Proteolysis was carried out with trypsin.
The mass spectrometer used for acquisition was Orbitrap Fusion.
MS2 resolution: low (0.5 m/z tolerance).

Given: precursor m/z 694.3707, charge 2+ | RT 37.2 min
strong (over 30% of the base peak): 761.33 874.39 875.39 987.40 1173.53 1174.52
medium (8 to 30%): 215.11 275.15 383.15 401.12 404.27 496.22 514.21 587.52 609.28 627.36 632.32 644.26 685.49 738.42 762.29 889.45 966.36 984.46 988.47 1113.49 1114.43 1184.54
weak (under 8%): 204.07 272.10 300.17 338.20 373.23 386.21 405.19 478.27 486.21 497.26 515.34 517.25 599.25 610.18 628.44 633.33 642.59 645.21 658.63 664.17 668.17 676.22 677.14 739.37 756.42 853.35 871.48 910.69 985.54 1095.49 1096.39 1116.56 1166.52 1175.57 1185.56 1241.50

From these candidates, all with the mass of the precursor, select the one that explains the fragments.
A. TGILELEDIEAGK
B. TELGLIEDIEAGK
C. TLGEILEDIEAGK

The answer is C. The b and y ion matches total 18 for A, 18 for B and 23 for C.

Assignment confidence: near certain
Fragment ions: y2 +GK at 204.07, y3 +A at 275.15, y4 +E at 404.27, y5 +I at 517.25, y6 +D at 632.32, y7 +E at 761.33, y8 +L at 874.39, y9 +I at 987.40, y10 +E at 1116.56, y11 +G at 1173.53, y11(2+) at 587.52, y12(2+) +L at 644.26, b2 +TL at 215.11, b3 +G at 272.10, b4 +E at 401.12, b5 +I at 514.21, b6 +L at 627.36, b7 +E at 756.42, b8 +D at 871.48, b9 +I at 984.46, b10 +E at 1113.49, b11 +A at 1184.54, b12 +G at 1241.50, y4-H2O at 386.21, b4-H2O at 383.15, b5-H2O at 496.22, b6-H2O at 609.28, b7-H2O at 738.42, b8-H2O at 853.35, b9-H2O at 966.36, b10-H2O at 1095.49, b11-H2O at 1166.52, a4 at 373.23, a5 at 486.21, precursor-H2O(2+) at 685.49, y4+i at 405.19, b5-H2O+i at 497.26, b5+i at 515.34, b6-H2O+i at 610.18, b6+i at 628.44, y6+i at 633.33, y7+i at 762.29, y8+i at 875.39, b9+i at 985.54, y9+i at 988.47, b10-H2O+i at 1096.39, b10+i at 1114.43, y11+i at 1174.52, b11+i at 1185.56